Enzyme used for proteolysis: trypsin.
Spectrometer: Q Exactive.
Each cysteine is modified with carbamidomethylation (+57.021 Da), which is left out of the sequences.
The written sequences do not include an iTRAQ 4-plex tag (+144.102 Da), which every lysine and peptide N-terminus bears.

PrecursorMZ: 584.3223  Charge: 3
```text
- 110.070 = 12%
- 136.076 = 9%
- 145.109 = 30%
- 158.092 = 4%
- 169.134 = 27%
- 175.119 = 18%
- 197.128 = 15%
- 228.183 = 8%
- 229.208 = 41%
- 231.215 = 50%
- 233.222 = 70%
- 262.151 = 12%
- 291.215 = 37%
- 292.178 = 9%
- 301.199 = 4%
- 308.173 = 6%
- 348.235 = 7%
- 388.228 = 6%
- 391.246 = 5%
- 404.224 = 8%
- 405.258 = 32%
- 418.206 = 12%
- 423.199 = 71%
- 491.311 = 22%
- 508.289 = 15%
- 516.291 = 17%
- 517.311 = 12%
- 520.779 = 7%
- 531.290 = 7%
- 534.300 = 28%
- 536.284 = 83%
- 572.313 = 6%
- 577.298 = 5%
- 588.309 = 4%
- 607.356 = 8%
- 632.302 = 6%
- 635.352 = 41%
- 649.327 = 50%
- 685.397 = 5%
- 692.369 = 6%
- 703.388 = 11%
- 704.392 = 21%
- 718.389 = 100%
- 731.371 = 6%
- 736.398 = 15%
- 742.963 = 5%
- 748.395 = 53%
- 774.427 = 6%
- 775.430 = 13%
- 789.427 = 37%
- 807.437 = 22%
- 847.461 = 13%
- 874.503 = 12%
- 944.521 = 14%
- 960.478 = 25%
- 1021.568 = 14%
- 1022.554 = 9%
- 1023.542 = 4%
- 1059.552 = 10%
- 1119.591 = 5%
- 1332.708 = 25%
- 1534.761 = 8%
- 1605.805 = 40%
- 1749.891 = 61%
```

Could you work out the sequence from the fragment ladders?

The precursor ion (m/z 584.3223, charge 3+) has a neutral mass of 1749.945 Da.

y ions: C-terminus first, starting mass water plus a proton (19.018):
y1 291.215: +272.197 = K(+144.10)
y2 405.258: +114.043 = N
y3 534.300: +129.042 = E
y4 649.327: +115.027 = D
y5 748.395: +99.068 = V
y6 847.461: +99.066 = V
y7 944.521: +97.060 = P
The gap from the last y ion to the whole peptide (MH+) is 806.43, which corresponds to a stretch that the mass alone does not identify

b fragments, read from the N-terminus, starting with one proton (1.007):
b1 308.173: +307.166 = Y with the terminal +144.10
b2 423.199: +115.026 = D
b3 536.284: +113.085 = L/I
b4 635.352: +99.068 = V
b5 736.398: +101.046 = T
b6 807.437: +71.039 = A

YDLVTAPVVDENK, calculated mass 1749.939 Da, is the peptide that was matched. The mass differences alone cannot distinguish L from I.

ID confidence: firm, 99%
Labelled peaks: 291.215 y1; 405.258 y2; 534.300 y3; 649.327 y4; 748.395 y5; 847.461 y6; 944.521 y7; 308.173 b1; 423.199 b2; 536.284 b3; 635.352 b4; 736.398 b5; 807.437 b6; 388.228 y2-NH3; 516.291 y3-H2O; 632.302 y4-NH3; 731.371 y5-NH3; 718.389 b5-H2O; 789.427 b6-H2O; 607.356 a4; 169.134 internal-PV-CO; 197.128 internal-PV; 136.076 imm. Y; 145.109 cleaved tag